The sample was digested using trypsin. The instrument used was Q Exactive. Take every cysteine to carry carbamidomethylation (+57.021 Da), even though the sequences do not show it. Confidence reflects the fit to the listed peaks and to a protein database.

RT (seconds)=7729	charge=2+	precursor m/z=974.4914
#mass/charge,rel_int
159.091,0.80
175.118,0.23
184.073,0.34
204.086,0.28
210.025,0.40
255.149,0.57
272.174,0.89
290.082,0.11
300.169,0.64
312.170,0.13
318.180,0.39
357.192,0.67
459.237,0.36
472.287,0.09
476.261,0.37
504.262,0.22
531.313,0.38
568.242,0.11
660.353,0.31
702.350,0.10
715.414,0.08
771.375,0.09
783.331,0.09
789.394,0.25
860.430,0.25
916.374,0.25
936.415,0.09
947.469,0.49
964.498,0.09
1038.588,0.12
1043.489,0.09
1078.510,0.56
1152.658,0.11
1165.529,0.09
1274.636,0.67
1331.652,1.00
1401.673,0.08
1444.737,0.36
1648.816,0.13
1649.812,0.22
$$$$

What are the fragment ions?
531.313: y_5, 660.353: y_6, 789.394: y_7, 860.430: y_8, 947.469: y_9, 1078.510: y_10, 1274.636: y_12, 1331.652: y_13, 1444.737: y_14, 1648.816: y_16, 300.169: b_2, 357.192: b_3, 504.262: b_4, 771.375: y_7-H2O, 272.174: a_2, 476.261: a_4, 318.180: internal LGF, 159.091: imm. W, 1649.812: y_16 13C

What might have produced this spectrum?
WLGFLGPVMSAEEGDVIK - highly likely

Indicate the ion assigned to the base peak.
The signal at m/z 1331.652 is annotated y_13: the last 13 residues (GPVMSAEEGDVIK), charge 1+.

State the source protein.
ferroxidase (cp, A0A1S3KL83), residues 92 to 109.

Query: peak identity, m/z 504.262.
Peak m/z 504.262 -> b_4: the first 4 residues (WLGF), charge 1+.

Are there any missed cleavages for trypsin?
It has none.